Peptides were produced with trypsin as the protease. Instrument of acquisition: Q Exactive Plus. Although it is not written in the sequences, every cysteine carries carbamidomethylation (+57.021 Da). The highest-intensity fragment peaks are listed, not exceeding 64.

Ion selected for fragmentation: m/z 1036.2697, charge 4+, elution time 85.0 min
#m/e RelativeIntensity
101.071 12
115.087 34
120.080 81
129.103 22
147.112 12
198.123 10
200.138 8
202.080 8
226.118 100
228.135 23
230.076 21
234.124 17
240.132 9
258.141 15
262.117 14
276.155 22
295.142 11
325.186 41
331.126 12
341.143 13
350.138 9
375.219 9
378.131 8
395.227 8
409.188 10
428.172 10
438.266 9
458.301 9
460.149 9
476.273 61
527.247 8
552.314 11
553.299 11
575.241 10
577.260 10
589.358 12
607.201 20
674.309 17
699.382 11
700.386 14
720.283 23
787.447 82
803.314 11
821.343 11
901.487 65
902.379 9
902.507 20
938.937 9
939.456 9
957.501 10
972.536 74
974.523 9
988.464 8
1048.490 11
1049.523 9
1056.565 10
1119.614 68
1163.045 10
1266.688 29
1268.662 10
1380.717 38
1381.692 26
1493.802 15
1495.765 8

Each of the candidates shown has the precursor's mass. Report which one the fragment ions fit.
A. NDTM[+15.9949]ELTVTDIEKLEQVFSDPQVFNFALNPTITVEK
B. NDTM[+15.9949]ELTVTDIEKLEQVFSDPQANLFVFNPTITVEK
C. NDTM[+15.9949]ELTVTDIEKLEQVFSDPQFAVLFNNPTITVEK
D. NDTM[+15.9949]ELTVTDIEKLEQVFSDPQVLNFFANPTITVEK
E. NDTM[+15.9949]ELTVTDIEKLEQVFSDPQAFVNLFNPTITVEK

The answer is D, NDTM[+15.9949]ELTVTDIEKLEQVFSDPQVLNFFANPTITVEK.

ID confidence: 99%
Explained peaks: 147.112 = y1, 276.155 = y2, 375.219 = y3, 476.273 = y4, 589.358 = y5, 787.447 = y7, 901.487 = y8, 972.536 = y9, 1119.614 = y10, 1266.688 = y11, 1380.717 = y12, 1493.802 = y13, 230.076 = b2, 331.126 = b3, 607.201 = b5, 720.283 = b6, 821.343 = b7, 938.937 = b16^2, 988.464 = b17^2, 1163.045 = b20^2, 1381.692 = b24^2, 129.103 = y1-18, 258.141 = y2-18, 460.149 = b4-18, 803.314 = b7-18, 902.379 = b8-18, 202.080 = a2, 198.123 = internal-PQ-28, 200.138 = internal-QV-28, 226.118 = internal-PQ, 228.135 = internal-QV, 234.124 = internal-NF-28, 262.117 = internal-NF, 295.142 = internal-FF, 325.186 = internal-PQV, 341.143 = internal-DPQ, 378.131 = internal-TM[+15.9949]E, 409.188 = internal-NFF, 552.314 = internal-PQVLN, 699.382 = internal-PQVLNF, 101.071 = imm. Q, 120.080 = imm. F